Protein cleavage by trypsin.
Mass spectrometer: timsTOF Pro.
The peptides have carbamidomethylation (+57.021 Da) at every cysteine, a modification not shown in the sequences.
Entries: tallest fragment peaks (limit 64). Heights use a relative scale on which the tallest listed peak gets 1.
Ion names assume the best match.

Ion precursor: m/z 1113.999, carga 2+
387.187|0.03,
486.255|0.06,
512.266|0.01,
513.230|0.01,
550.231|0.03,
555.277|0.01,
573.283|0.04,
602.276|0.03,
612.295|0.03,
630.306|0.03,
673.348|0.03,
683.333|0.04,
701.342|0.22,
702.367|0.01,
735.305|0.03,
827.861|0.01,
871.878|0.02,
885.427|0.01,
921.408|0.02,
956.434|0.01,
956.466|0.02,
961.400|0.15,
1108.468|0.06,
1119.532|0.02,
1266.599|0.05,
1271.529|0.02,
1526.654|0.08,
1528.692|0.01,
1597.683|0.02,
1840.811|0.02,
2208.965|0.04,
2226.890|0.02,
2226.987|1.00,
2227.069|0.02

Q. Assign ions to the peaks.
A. 550.231 = y4, 735.305 = y6, 961.400 = y8, 1108.468 = y9, 1271.529 = y10, 1526.654 = y13, 1597.683 = y14, 827.861 = y15++, 1840.811 = y17, 956.434 = y18++, 387.187 = b4, 486.255 = b5, 573.283 = b6, 630.306 = b7, 701.342 = b8, 885.427 = b10, 956.466 = b11, 1119.532 = b12, 1266.599 = b13, 555.277 = b6-H2O, 612.295 = b7-H2O, 683.333 = b8-H2O, 673.348 = a8, 2226.987 = precursor

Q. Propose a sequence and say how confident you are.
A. SDIAVSGAPSAYFPEGQDCQK, 0.99

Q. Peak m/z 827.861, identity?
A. m/z 827.861 is due to y15++, that is, the last 15 residues (GAPSAYFPEGQDCQK), charge 2+.

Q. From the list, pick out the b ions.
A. b4, b5, b6, b7, b8, b10, b11, b12 and b13.